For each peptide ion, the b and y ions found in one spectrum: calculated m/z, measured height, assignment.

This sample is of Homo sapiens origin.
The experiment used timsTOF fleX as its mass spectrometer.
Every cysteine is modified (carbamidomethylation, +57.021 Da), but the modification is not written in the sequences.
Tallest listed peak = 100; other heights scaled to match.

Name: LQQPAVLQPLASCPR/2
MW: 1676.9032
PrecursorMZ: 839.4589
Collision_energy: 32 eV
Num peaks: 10
370.208 100 b3
519.234 40 y4
637.367 44 b6
800.408 64 y7
878.509 57 b8
928.467 50 y8
1041.551 42 y9
1088.646 47 b10
1140.619 70 y10
1308.709 30 y12

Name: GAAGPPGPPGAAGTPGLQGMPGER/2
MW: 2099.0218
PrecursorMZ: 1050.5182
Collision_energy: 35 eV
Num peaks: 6
508.251 87 b7
605.304 58 b8
830.416 73 b11
901.453 13 b12
944.462 100 y9
1142.562 96 y11

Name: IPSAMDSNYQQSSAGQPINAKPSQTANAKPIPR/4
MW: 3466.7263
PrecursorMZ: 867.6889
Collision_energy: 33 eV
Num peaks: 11
482.309 39 y4
548.317 67 y10 2+
681.441 55 y6
816.356 35 b8
902.015 40 y17 2+
966.045 100 y18 2+
979.419 32 b9
994.555 37 y19 2+
1073.590 42 y21 2+
1107.478 42 b10
1182.659 62 y11

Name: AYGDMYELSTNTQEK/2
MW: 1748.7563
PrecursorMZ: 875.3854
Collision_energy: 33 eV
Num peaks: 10
407.156 83 b4
538.197 22 b5
619.305 32 y5
701.260 52 b6
720.352 35 y6
807.384 17 y7
830.303 100 b7
920.468 23 y8
943.387 42 b8
1049.511 44 y9

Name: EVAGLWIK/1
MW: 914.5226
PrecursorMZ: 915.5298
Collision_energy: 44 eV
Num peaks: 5
446.276 47 y3
616.382 66 y5
656.340 100 b6
687.419 83 y6
769.424 90 b7

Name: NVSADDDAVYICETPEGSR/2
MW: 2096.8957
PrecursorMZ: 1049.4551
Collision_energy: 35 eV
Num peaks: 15
372.188 100 b4
545.268 56 y5
646.315 42 y6
717.269 28 b7
788.306 22 b8
887.374 43 b9
935.389 61 y8
1048.473 48 y9
1050.438 85 b10
1163.521 54 b11
1211.536 10 y10
1310.604 24 y11
1381.642 28 y12
1452.595 48 b13
1553.642 19 b14

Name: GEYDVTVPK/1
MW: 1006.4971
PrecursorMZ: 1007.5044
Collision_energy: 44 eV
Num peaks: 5
444.282 100 y4
564.230 81 b5
665.278 63 b6
764.346 97 b7
821.440 66 y7

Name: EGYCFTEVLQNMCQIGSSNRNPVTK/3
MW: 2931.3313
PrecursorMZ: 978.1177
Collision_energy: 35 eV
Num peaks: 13
347.229 25 y3
530.281 69 y10 2+
657.234 54 b5
853.409 26 y15 2+
887.324 48 b7
917.438 100 y16 2+
973.980 45 y17 2+
986.392 28 b8
1023.515 60 y18 2+
1099.476 36 b9
1138.560 70 y20 2+
1212.094 69 y21 2+
1292.109 51 y22 2+

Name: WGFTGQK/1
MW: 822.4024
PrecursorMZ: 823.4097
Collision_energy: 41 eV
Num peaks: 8
275.171 57 y2
332.193 32 y3
391.176 32 b3
433.241 25 y4
549.246 60 b5
580.309 39 y5
637.330 100 y6
677.304 7 b6

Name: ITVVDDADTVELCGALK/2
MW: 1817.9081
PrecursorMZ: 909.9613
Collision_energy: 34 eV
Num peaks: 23
314.207 100 b3
331.234 40 y3
388.255 60 y4
413.276 73 b4
528.303 43 b5
548.286 67 y5
643.330 38 b6
661.370 44 y6
714.367 80 b7
790.413 20 y7
829.394 41 b8
889.481 48 y8
930.441 98 b9
990.529 18 y9
1029.510 20 b10
1105.556 73 y10
1158.552 41 b11
1176.593 27 y11
1271.637 67 b12
1291.620 32 y12
1406.647 8 y13
1505.715 21 y14
1604.784 45 y15

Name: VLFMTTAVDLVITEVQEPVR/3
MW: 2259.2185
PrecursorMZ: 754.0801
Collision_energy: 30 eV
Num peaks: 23
213.160 50 b2
360.228 38 b3
371.240 20 y3
479.254 7 y8 2+
491.269 37 b4
500.283 16 y4
535.796 54 y9 2+
592.316 34 b5
628.341 69 y5
727.410 34 y6
764.401 33 b7
856.452 45 y7
863.470 22 b8
885.486 39 y16 2+
951.006 74 y17 2+
957.500 38 y8
978.496 100 b9
1024.540 32 y18 2+
1070.584 33 y9
1091.581 43 b10
1169.652 38 y10
1190.649 16 b11
1397.763 16 y12

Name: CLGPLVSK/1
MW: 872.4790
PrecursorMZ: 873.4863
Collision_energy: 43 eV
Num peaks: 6
331.143 100 b3
541.280 82 b5
543.350 70 y5
600.372 93 y6
640.349 68 b6
727.381 76 b7